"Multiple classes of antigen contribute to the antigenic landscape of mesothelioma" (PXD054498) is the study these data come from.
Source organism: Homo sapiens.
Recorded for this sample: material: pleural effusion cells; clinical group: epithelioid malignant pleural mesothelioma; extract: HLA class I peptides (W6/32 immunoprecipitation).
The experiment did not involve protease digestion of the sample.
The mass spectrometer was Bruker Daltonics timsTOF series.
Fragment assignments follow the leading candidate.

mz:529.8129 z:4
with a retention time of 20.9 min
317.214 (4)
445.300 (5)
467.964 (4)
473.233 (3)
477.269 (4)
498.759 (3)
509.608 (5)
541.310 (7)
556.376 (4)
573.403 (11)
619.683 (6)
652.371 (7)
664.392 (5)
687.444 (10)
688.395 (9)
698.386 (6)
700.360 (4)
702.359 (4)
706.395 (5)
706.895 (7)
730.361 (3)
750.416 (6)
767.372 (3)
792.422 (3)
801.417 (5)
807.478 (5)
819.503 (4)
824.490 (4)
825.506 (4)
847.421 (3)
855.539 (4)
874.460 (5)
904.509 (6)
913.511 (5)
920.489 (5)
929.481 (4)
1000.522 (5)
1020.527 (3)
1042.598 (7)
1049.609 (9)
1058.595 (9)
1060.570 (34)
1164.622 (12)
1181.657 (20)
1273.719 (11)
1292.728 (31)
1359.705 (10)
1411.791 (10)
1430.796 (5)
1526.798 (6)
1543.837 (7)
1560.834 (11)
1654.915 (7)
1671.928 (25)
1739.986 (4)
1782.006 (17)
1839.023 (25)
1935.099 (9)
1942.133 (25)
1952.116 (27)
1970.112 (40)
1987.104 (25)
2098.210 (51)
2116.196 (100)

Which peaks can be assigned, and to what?
317.214 y_3+, 445.300 y_4+, 477.269 b_11+++, 556.376 y_5-NH3+, 573.403 y_5+, 619.683 b_15+++, 687.444 y_6+, 706.395 b_11-H2O++, 706.895 b_11-NH3++, 801.417 b_6-NH3+, 807.478 y_7-NH3+, 824.490 y_7+, 920.489 b_15-NH3++, 1164.622 b_9+, 1292.728 b_10+, 1411.791 b_11-H2O+, 1526.798 b_12-NH3+, 1543.837 b_12+, 1654.915 b_13-NH3+, 1671.928 b_13+, 1782.006 b_14-H2O+, 1839.023 b_15-H2O+, 1942.133 a_16+, 1952.116 b_16-H2O+, 1970.112 b_16+, 2116.196 p+

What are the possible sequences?
FLRNMRFAKKHNKKGLK (prob. 0.99)

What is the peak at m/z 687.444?
The annotation at m/z 687.444 is y_6+, which stands for the last 6 residues (NKKGLK), charge 1+.

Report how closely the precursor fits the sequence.
Theory gives m/z 529.8164; the error is then -6.6 ppm.